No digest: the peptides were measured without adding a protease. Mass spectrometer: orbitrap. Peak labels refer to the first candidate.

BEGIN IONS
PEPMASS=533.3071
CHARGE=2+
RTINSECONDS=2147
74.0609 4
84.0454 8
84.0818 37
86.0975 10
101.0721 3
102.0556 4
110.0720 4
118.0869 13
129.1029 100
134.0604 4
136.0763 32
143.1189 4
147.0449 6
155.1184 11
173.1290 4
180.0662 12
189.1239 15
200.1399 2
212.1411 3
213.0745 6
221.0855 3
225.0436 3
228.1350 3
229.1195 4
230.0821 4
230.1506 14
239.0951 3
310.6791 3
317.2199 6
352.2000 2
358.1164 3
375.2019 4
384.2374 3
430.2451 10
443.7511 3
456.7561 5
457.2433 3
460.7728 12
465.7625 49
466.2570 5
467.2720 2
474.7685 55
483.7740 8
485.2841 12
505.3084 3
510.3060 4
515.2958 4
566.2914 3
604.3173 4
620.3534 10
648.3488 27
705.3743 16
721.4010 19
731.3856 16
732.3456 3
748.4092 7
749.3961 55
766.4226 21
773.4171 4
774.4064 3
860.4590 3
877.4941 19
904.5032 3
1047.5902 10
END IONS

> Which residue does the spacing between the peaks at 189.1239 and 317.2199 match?
A gap of 128.0960 fits lysine (K), residue mass 128.0950.

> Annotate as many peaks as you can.
- 118.09: y1 +V
- 189.12: y2 +A
- 317.22: y3 +K
- 384.24: b3 +RLN
- 485.28: b4 +T
- 648.35: b5 +Y
- 749.40: b6 +T
- 375.20: b6²⁺
- 877.49: b7 +K
- 474.77: b8²⁺ +A
- 467.27: b4-H2O
- 731.39: b6-H2O
- 860.46: b7-NH3
- 430.25: b7-H2O²⁺
- 465.76: b8-H2O²⁺
- 466.26: b8-NH3²⁺
- 620.35: a5
- 721.40: a6
- 200.14: internal KA
- 212.14: internal TK-H2O
- 228.14: internal LN
- 230.15: internal TK
- 74.06: imm. T
- 84.08: imm. K-NH3
- 86.10: imm. L/I
- 136.08: imm. Y

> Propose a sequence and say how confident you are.
#1 RLNTYTKAV (confidence 0.99)

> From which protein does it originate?
Carbohydrate sulfotransferase 9 (CHST9, Q7L1S5), residues 269 to 277.

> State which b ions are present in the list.
b3, b4, b5, b6, b7 and b8.